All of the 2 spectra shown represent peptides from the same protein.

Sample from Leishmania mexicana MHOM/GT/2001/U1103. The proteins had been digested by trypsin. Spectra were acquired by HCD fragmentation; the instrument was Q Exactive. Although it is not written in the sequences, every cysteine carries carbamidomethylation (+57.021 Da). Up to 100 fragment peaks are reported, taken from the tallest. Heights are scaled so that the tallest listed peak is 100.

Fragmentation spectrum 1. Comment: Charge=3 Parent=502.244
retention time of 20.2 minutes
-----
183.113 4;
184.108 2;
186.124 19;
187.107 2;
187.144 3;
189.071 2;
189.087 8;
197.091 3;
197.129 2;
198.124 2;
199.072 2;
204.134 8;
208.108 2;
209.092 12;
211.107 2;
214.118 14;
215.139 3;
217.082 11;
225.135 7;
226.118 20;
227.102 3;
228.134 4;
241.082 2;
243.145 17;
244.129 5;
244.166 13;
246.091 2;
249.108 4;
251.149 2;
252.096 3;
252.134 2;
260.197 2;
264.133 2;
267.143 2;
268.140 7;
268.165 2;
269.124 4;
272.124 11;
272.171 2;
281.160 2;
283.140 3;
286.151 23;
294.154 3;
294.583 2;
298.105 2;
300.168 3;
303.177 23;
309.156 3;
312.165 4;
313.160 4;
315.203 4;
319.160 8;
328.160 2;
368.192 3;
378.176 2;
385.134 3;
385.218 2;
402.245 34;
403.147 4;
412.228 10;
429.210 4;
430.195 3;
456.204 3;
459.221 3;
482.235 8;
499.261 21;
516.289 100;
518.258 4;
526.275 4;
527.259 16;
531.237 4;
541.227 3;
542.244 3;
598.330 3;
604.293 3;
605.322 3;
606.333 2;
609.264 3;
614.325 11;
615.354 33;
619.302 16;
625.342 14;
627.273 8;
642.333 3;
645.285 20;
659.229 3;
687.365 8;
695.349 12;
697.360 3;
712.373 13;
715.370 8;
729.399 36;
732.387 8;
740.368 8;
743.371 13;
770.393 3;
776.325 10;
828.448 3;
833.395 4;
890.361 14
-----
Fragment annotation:
mz,ion
186.124,int NV-CO
189.071,int GM
189.087,int SE-CO
199.072,int SE-H2O
214.118,int NV
217.082,int SE
225.135,b2-H2O
226.118,b2-NH3
228.134,int VQ
243.145,b2
246.091,int MN
286.151,y2-NH3
303.177,y2
312.165,b3-H2O
328.160,int NVN
385.218,y3-NH3
402.245,y3
403.147,int SEEG
459.221,b4
499.261,y4-NH3
516.289,y4
598.330,y5-NH3
615.354,y5
627.273,b6-H2O
645.285,b6
712.373,y6-NH3
729.399,y6
776.325,b7
890.361,b8
ID: NKSEEGMNVNVQR (99%)

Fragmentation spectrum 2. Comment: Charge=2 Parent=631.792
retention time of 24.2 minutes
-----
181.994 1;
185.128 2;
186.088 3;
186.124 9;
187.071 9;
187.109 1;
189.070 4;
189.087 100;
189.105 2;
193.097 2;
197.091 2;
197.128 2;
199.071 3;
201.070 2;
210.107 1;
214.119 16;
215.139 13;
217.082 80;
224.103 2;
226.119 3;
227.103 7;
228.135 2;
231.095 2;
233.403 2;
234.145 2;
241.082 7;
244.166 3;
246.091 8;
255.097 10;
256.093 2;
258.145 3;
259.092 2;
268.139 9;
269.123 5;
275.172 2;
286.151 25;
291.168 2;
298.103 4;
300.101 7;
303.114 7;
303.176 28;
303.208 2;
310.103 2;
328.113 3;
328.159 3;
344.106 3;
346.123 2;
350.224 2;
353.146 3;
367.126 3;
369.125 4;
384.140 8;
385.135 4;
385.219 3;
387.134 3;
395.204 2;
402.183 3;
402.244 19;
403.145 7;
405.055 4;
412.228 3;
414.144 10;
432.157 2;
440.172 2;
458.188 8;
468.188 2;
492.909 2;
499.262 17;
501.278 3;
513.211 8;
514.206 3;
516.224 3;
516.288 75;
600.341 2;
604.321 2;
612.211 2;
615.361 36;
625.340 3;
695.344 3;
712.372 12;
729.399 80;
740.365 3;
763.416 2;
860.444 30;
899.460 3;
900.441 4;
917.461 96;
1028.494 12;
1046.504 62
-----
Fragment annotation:
mz,ion
186.124,int NV-CO
187.071,int EG
189.070,int GM
189.087,a2
199.071,b2-H2O
214.119,int NV
217.082,b2
228.135,int VQ
231.095,int EE-CO
241.082,int EE-H2O
246.091,int MN
259.092,int EE
286.151,y2-NH3
303.114,int GMN
303.176,y2
328.113,b3-H2O
328.159,int NVN
346.123,b3
385.135,b4-H2O
385.219,y3-NH3
402.183,int GMNV
402.244,y3
403.145,b4
432.157,int EGMN
499.262,y4-NH3
516.288,y4
615.361,y5
712.372,y6-NH3
729.399,y6
860.444,y7
900.441,y8-NH3
917.461,y8
1028.494,y9-H2O
1046.504,y9
ID: SEEGMNVNVQR (99%)

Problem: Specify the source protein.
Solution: Putative 60S ribosomal protein L13 (LMXM_08_29_2460, E9ALH7).

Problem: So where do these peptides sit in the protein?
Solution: NKSEEGMNVNVQR (108-120), SEEGMNVNVQR (110-120).

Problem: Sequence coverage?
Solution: Residues covered: 13; residues in the protein: 220; coverage: 6%.